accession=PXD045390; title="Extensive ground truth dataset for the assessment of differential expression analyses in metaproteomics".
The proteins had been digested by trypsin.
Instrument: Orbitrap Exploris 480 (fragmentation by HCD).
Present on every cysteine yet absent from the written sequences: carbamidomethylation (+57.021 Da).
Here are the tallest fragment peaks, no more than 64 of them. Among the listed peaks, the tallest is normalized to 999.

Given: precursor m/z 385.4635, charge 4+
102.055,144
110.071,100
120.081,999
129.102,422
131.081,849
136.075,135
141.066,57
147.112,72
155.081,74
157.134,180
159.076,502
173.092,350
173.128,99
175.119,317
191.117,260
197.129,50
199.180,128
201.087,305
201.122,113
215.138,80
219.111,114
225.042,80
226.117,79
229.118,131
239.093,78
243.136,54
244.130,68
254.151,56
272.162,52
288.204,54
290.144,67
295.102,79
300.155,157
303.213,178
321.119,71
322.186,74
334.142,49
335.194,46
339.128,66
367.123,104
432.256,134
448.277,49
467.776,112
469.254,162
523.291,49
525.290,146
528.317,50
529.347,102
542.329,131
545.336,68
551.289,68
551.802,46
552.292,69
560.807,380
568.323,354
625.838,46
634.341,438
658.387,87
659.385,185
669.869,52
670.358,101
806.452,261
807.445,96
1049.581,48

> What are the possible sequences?
LSAFADKFNIEKR (0.99)

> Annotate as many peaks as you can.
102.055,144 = Imm-E
110.071,100 = ?
120.081,999 = Imm-F
129.102,422 = ?
131.081,849 = ?
136.075,135 = ?
141.066,57 = ?
147.112,72 = ?
155.081,74 = ?
157.134,180 = ?
159.076,502 = ?
173.092,350 = ?
173.128,99 = a2
175.119,317 = y1
191.117,260 = ?
197.129,50 = ?
199.180,128 = ?
201.087,305 = ?
201.122,113 = b2
215.138,80 = ?
219.111,114 = ?
225.042,80 = ?
226.117,79 = ?
229.118,131 = ?
239.093,78 = ?
243.136,54 = ?
244.130,68 = ?
254.151,56 = b3-H2O
272.162,52 = b3
288.204,54 = ?
290.144,67 = ?
295.102,79 = ?
300.155,157 = ?
303.213,178 = y2
321.119,71 = ?
322.186,74 = ?
334.142,49 = FAD internal
335.194,46 = ?
339.128,66 = ?
367.123,104 = ?
432.256,134 = y3
448.277,49 = ?
467.776,112 = y7(2+)
469.254,162 = ?
523.291,49 = ?
525.290,146 = y8(2+)
528.317,50 = y4-NH3
529.347,102 = ?
542.329,131 = ?
545.336,68 = y4
551.289,68 = ?
551.802,46 = y9-H2O(2+)
552.292,69 = y9-NH3(2+)
560.807,380 = y9(2+)
568.323,354 = ?
625.838,46 = ?
634.341,438 = y10(2+)
658.387,87 = ?
659.385,185 = y5
669.869,52 = ?
670.358,101 = ?
806.452,261 = y6
807.445,96 = ?
1049.581,48 = y8

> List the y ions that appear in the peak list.
y1, y2, y3, y4, y5, y6, y7, y8, y9 and y10.